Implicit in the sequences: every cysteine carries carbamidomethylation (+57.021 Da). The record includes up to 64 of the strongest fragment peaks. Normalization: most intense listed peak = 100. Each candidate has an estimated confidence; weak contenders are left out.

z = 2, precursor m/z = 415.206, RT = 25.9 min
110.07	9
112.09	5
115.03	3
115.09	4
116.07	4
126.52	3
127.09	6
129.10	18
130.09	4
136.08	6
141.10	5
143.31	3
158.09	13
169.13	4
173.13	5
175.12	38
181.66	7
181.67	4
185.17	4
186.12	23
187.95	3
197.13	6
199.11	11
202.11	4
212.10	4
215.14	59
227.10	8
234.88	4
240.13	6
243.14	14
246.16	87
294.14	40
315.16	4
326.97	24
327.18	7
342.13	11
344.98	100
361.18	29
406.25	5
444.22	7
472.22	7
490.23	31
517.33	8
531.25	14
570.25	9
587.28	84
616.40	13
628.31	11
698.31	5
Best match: LEPEDAR (high, 99%)
PTMs: none; Chemical formula: C34H56N10O14; Theoretical neutral mass: 828.3977 Da; Intensity explained: 58%; Observed mass: 828.397 Da; Order not fixed by the main ion series: L1-E2
Peak identities: 175.12 y1 | 246.16 y2 | 361.18 y3 | 490.23 y4 | 587.28 y5 | 294.14 y5^2 | 243.14 b2 | 158.09 y1-17 | 472.22 y4-18 | 570.25 y5-17 | 698.31 y6-18 | 215.14 a2 | 199.11 EP-28 internal | 227.10 EP internal | 342.13 PED internal | 112.09 immonium R-17

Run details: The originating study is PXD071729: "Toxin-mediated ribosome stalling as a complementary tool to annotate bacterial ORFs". Sampled organism(s): Mycobacterium tuberculosis H37Rv. The digesting enzyme was trypsin. MS used: Orbitrap Eclipse.